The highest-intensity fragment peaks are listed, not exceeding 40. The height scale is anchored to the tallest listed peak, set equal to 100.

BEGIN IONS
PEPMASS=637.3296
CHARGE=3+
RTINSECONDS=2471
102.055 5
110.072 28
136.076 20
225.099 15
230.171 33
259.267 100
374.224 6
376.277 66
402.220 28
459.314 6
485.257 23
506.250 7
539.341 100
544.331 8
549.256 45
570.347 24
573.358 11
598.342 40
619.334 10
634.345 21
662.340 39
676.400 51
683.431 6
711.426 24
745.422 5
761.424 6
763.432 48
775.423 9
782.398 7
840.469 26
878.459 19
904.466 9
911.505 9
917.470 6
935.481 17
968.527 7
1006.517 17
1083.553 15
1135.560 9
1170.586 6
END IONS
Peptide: (tmt)-GDM(ox)IIEAGN(deam)SHYK(tmt)
Confidence: 99%
Elemental formula: C77[13C]8H134N18[15N]2O27S; Calculated monoisotopic mass: 1908.9657 Da; Backbone bonds with an ion: 11 of 12; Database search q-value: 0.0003; Taxon: Bacillus subtilis; Neutral mass: 1908.967 Da
Fragment annotation: 102.055 = imm E, 110.072 = imm H, 136.076 = imm Y, 225.099 = int SH, 230.171 = whole tag, 374.224 = a2, 376.277 = y1, 402.220 = b2, 485.257 = b3-CH4SO, 539.341 = y2, 549.256 = b3, 598.342 = b4-CH4SO, 634.345 = a4, 662.340 = b4, 676.400 = y3, 711.426 = b5-CH4SO, 745.422 = y4-H2O, 763.432 = y4, 775.423 = b5, 840.469 = b6-CH4SO, 878.459 = y5, 904.466 = b6, 911.505 = b7-CH4SO, 917.470 = y6-H2O, 935.481 = y6, 968.527 = b8-CH4SO, 1006.517 = y7, 1083.553 = b9-CH4SO, 1135.560 = y8, 1170.586 = b10-CH4SO

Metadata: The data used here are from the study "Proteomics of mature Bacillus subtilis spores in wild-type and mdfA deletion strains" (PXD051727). The sample was obtained from Bacillus subtilis PY79. Peptides were produced with trypsin as the protease. Measured on Orbitrap Fusion.